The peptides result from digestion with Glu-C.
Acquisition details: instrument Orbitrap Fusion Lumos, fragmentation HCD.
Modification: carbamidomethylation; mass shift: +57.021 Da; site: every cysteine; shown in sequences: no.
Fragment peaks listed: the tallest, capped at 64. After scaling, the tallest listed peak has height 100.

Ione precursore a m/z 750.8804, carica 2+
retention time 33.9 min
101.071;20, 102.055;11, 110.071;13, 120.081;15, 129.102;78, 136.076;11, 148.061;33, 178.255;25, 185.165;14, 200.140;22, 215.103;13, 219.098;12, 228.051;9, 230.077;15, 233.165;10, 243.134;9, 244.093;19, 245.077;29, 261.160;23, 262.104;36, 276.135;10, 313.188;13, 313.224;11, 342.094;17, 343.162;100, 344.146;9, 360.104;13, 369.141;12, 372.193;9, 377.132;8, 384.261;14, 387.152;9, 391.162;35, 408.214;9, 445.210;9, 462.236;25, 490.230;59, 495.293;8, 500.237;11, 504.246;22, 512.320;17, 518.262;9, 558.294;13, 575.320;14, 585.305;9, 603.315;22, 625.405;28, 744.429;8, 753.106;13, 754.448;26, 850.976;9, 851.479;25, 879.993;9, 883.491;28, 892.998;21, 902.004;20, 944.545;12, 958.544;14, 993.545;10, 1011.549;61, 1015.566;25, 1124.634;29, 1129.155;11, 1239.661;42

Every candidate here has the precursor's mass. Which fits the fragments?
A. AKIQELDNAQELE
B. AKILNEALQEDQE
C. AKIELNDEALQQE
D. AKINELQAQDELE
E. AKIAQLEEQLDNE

E
Ion types: b and y; matched: 3 for A, 3 for B, 3 for C, 3 for D and 13 for E.

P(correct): 0.99
Peak annotations: [(101.071, "imm(Q)"), (102.055, "imm(E)"), (148.061, "y1"), (200.140, "b2"), (244.093, "y2-H2O"), (245.077, "y2-NH3"), (262.104, "y2"), (313.188, "int IAQ"), (313.224, "b3"), (343.162, "int LDN"), (360.104, "y3-NH3"), (369.141, "int EEQ-H2O"), (377.132, "y3"), (384.261, "b4"), (387.152, "int EEQ"), (495.293, "b5-NH3"), (500.237, "int QLEE"), (512.320, "b5"), (625.405, "b6"), (754.448, "b7"), (883.491, "b8"), (993.545, "b9-H2O"), (1011.549, "b9"), (1124.634, "b10"), (1239.661, "b11")]